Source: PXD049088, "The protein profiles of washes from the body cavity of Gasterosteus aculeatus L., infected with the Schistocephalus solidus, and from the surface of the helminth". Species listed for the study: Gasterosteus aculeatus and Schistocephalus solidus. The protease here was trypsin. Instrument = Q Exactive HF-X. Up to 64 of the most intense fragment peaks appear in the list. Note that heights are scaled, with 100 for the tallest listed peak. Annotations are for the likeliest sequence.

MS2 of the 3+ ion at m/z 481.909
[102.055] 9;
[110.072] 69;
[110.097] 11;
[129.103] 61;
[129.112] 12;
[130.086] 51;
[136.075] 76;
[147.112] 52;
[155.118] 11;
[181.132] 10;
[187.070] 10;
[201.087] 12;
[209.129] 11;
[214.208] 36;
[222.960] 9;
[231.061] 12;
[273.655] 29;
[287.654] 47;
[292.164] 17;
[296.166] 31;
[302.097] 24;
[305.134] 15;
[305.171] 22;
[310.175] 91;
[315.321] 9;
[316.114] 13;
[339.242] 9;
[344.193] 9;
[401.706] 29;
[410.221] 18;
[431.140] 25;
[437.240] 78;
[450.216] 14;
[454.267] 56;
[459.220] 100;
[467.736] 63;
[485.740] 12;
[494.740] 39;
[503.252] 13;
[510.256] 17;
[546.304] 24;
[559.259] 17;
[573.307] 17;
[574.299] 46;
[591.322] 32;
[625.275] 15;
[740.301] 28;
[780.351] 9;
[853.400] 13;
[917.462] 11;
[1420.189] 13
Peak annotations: 459.220: b8-NH3^2; 310.175: y2; 437.240: b4-NH3; 136.075: imm Y; 110.072: imm H; 467.736: b8^2; 129.103: y1-H2O; 454.267: b4; 147.112: y1; 130.086: y1-NH3; 287.654: b5-NH3^2; 574.299: b5-NH3; 494.740: b9-NH3^2; 591.322: b5; 296.166: b5^2; 401.706: b7-NH3^2; 740.301: y6; 431.140: internal DDAE; 302.097: internal DDA; 410.221: b7^2; 510.256: y4; 559.259: b10-NH3^2; 292.164: y2-H2O; 573.307: b5-H2O; 625.275: y5; 316.114: internal DAE; 853.400: y7; 503.252: b9^2; 231.061: internal DD; 201.087: internal AE; 209.129: b2-NH3; 155.118: b1; 187.070: internal DA; 344.193: b6-NH3^2; 102.055: imm E; 339.242: b3
Suggested sequence: [+26.0157]-KALDHLDDAEYK (prob. 90%)
Modified residues: an acetaldehyde adduct on the N-terminus; Share of listed intensity explained: 84%; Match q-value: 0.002; Neutral mass: 1442.705 Da; Residues whose order the peaks leave open: A2-L3